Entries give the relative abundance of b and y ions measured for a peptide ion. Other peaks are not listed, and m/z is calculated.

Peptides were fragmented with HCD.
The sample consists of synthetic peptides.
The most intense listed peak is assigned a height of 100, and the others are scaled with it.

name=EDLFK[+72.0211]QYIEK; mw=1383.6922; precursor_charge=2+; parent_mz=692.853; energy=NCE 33
|Peak|mz|Abundance|ion|
|---|---|---|---|
|1|147.113|100|y1|
|2|245.077|69|b2|
|3|276.155|28|y2|
|4|353.176|13|b5(2+)|
|5|358.161|29|b3|
|6|389.239|22|y3|
|7|552.303|32|y4|
|8|680.361|41|y5|
|9|880.477|72|y6|
|10|1027.546|38|y7|
|11|1140.630|17|y8|
END

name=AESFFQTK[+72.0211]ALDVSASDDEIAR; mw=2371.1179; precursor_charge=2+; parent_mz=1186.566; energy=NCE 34
|Peak|mz|Abundance|ion|
|---|---|---|---|
|1|175.119|58|y1|
|2|201.087|36|b2|
|3|246.156|16|y2|
|4|288.119|24|b3|
|5|359.240|26|y3|
|6|435.187|4|b4|
|7|488.283|83|y4|
|8|582.256|6|b5|
|9|603.310|72|y5|
|10|718.337|9|y6|
|11|805.369|24|y7|
|12|876.406|25|y8|
|13|963.438|80|y9|
|14|1062.506|100|y10|
|15|1177.533|71|y11|
|16|1290.617|66|y12|
|17|1361.654|81|y13|
|18|1561.770|34|y14|
|19|1662.818|38|y15|
|20|1790.877|9|y16|
|21|1937.945|8|y17|
END

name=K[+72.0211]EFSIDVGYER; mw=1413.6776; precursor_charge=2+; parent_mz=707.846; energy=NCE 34
|Peak|mz|Abundance|ion|
|---|---|---|---|
|1|175.119|15|y1|
|2|304.162|3|y2|
|3|312.161|19|y5(2+)|
|4|330.166|39|b2|
|5|467.225|3|y3|
|6|477.234|19|b3|
|7|524.246|21|y4|
|8|564.266|3|b4|
|9|623.315|49|y5|
|10|677.350|1|b5|
|11|738.342|38|y6|
|12|792.377|1|b6|
|13|851.426|20|y7|
|14|938.458|48|y8|
|15|1085.526|100|y9|
|16|1214.569|25|y10|
END

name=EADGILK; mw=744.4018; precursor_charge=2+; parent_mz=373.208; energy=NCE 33
|Peak|mz|Abundance|ion|
|---|---|---|---|
|1|147.113|84|y1|
|2|201.087|48|b2|
|3|260.197|100|y2|
|4|316.114|26|b3|
|5|373.135|63|b4|
|6|486.219|14|b5|
END

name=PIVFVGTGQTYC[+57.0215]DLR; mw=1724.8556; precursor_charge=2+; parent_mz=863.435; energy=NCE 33
|Peak|mz|Abundance|ion|
|---|---|---|---|
|1|175.119|49|y1|
|2|211.144|100|b2|
|3|288.203|48|y2|
|4|310.213|55|b3|
|5|457.281|27|b4|
|6|563.261|9|y4|
|7|1012.452|26|y8|
|8|1170.521|79|y10|
|9|1269.589|31|y11|
|10|1416.658|45|y12|
|11|1515.726|20|y13|
END

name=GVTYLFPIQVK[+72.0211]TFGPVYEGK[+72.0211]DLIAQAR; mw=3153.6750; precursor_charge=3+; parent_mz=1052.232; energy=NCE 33
|Peak|mz|Abundance|ion|
|---|---|---|---|
|1|157.097|7|b2|
|2|175.119|27|y1|
|3|246.156|17|y2|
|4|258.145|28|b3|
|5|374.215|23|y3|
|6|421.208|10|b4|
|7|445.252|72|y4|
|8|534.292|18|b5|
|9|558.336|36|y5|
|10|668.349|5|y11(2+)|
|11|671.420|45|y6|
|12|681.361|13|b6|
|13|766.409|6|y13(2+)|
|14|786.447|43|y7|
|15|794.920|4|y14(2+)|
|16|986.563|21|y8|
|17|1019.556|4|b9|
|18|1043.584|100|y9|
|19|1118.625|4|b10|
|20|1172.627|64|y10|
|21|1335.690|71|y11|
|22|1434.759|7|y12|
|23|1531.812|44|y13|
|24|1588.833|45|y14|
|25|1735.901|15|y15|
|26|1836.949|16|y16|
END

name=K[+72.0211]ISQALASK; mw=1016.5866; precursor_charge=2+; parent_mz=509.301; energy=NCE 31
|Peak|mz|Abundance|ion|
|---|---|---|---|
|1|147.113|18|y1|
|2|234.145|25|y2|
|3|305.182|21|y3|
|4|314.207|19|b2|
|5|418.266|10|y4|
|6|489.303|10|y5|
|7|529.298|2|b4|
|8|600.335|4|b5|
|9|617.362|4|y6|
|10|704.394|100|y7|
|11|713.419|1|b6|
|12|784.456|1|b7|
|13|817.478|20|y8|
END

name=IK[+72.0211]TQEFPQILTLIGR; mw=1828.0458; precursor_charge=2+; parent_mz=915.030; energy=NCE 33
|Peak|mz|Abundance|ion|
|---|---|---|---|
|1|175.119|4|y1|
|2|232.140|12|y2|
|3|314.207|29|b2|
|4|345.224|6|y3|
|5|415.255|10|b3|
|6|458.309|14|y4|
|7|505.821|2|y9(2+)|
|8|543.314|2|b4|
|9|559.356|10|y5|
|10|579.356|1|y10(2+)|
|11|672.356|3|b5|
|12|672.440|11|y6|
|13|785.524|5|y7|
|14|819.425|2|b6|
|15|913.583|4|y8|
|16|1010.636|100|y9|
|17|1044.536|1|b8|
|18|1157.704|40|y10|
|19|1286.747|26|y11|
|20|1414.805|18|y12|
|21|1515.853|59|y13|
|22|1715.969|1|y14|
END

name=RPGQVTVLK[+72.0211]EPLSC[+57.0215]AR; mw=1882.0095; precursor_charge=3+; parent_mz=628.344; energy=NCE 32
|Peak|mz|Abundance|ion|
|---|---|---|---|
|1|175.119|87|y1|
|2|246.156|20|y2|
|3|320.182|5|b6(2+)|
|4|369.716|9|b7(2+)|
|5|426.259|28|b8(2+)|
|6|516.761|8|y8(2+)|
|7|526.317|40|b9(2+)|
|8|538.310|18|b5|
|9|573.303|3|y9(2+)|
|10|606.303|2|y5|
|11|639.357|26|b6|
|12|639.364|26|b11(2+)|
|13|722.895|9|y12(2+)|
|14|738.426|83|b7|
|15|739.422|34|b13(2+)|
|16|851.510|100|b8|
|17|1051.626|23|b9|
|18|1180.668|43|b10|
END

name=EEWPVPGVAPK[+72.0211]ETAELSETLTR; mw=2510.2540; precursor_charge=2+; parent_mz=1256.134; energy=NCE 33
|Peak|mz|Abundance|ion|
|---|---|---|---|
|1|175.119|19|y1|
|2|259.092|22|b2|
|3|445.172|12|b3|
|4|542.225|22|b4|
|5|706.373|16|y6|
|6|773.902|25|y13(2+)|
|7|819.457|19|y7|
|8|935.991|18|y17(2+)|
|9|1019.537|12|y9|
|10|1120.584|25|y10|
|11|1249.627|12|y11|
|12|1546.796|100|y13|
|13|1617.833|33|y14|
|14|1870.976|57|y17|
END